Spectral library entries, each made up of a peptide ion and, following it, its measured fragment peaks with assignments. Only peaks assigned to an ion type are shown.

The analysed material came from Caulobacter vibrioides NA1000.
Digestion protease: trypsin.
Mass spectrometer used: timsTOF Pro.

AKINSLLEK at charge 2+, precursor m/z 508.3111
1015.615: 71 [prec]
944.576: 45 [y8]
927.553: 9 [y8-17]
869.501: 2 [b8]
816.482: 100 [y7]
799.457: 4 [y7-17]
798.477: 4 [y7-18]
740.467: 12 [b7]
722.453: 4 [b7-18]
703.398: 76 [y6]
686.375: 10 [y6-17]
627.381: 9 [b6]
609.373: 5 [b6-18]
599.387: 3 [a6]
589.356: 25 [y5]
514.299: 6 [b5]
502.323: 14 [y4]
496.283: 4 [b5-18]
428.249: 12 [int. INSL]
410.242: 9 [b4-17]
389.238: 19 [y3]
315.164: 26 [int. INS]
313.224: 13 [b3]
297.155: 10 [int. INS-18]
295.211: 5 [b3-18]
276.154: 11 [y2]
258.143: 7 [y2-18]
228.135: 3 [int. IN]
P(correct): 99%

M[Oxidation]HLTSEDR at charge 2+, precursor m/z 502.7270
1004.448: 90 [prec]
857.409: 41 [y7]
720.352: 100 [y6]
607.268: 76 [y5]
590.242: 3 [y5-17]
589.262: 3 [y5-18]
506.218: 21 [y4]
439.231: 3 [int. HLTS]
420.200: 3 [y7-18^2]
419.192: 3 [y3]
398.185: 13 [b3]
334.188: 11 [b3-64]
290.146: 17 [y2]
285.101: 12 [b2]
273.119: 3 [y2-17]
221.102: 16 [b2-64]
P(correct): 99%

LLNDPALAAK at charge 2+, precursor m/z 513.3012
912.521: 8 [y9]
895.484: 3 [y9-17]
799.431: 100 [y8]
782.411: 8 [y8-17]
685.388: 35 [y7]
570.360: 99 [y6]
504.787: 3 [prec-17^2]
473.311: 7 [y5]
456.242: 14 [b4]
424.257: 11 [int. PALAA]
402.279: 9 [y4]
398.166: 14 [int. NDPA]
397.211: 4 [int. DPAL]
353.221: 3 [int. PALA]
343.159: 9 [int. LND]
289.185: 8 [y3]
284.122: 6 [int. DPA]
230.077: 3 [int. ND]
227.174: 6 [b2]
P(correct): 99%